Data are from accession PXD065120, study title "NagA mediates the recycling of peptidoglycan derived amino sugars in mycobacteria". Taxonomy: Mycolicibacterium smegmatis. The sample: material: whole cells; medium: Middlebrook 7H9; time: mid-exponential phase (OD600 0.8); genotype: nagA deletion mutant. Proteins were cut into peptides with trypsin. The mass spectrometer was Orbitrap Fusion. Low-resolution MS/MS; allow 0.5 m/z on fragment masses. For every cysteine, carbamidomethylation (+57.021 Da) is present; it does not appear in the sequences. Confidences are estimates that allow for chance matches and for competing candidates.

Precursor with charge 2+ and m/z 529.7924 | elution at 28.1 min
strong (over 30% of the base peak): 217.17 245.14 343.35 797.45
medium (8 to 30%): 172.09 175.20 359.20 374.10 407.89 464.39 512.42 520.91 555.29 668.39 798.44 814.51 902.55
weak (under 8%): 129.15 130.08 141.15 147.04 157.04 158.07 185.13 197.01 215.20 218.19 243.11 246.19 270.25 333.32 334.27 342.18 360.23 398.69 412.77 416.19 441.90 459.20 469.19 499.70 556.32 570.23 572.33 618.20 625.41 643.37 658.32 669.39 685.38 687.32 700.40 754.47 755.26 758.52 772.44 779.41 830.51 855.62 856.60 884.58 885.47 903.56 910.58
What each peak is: [(175.20, "y1 +R"), (359.20, "y3 +PS"), (572.33, "y5 +GR"), (685.38, "y6 +I"), (343.35, "y6 2+"), (814.51, "y7 +E"), (407.89, "y7 2+"), (464.39, "y8 2+ +I"), (245.14, "b2 +MI"), (374.10, "b3 +E"), (700.40, "b6 +IGR"), (797.45, "b7 +P"), (884.58, "b8 +S"), (342.18, "y3-NH3"), (555.29, "y5-NH3"), (668.39, "y6-NH3"), (910.58, "y8-NH3"), (469.19, "b4-H2O"), (779.41, "b7-H2O"), (217.17, "a2"), (520.91, "p-H2O 2+"), (360.23, "y3 M+1"), (556.32, "y5-NH3 M+1"), (669.39, "y6-NH3 M+1"), (798.44, "b7 M+1"), (885.47, "b8 M+1")]
Interpretation: MIEIGRPSR
ID confidence: 99%
Formula: C44H79N15O13S | Calculated monoisotopic mass: 1057.5702 Da | Precursor mass error: -0.0 ppm | Bonds covered: 7 of 8 | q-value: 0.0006 | Species: Mycolicibacterium smegmatis | Neutral mass: 1057.570 Da | Stretches of unproven order: G5-R6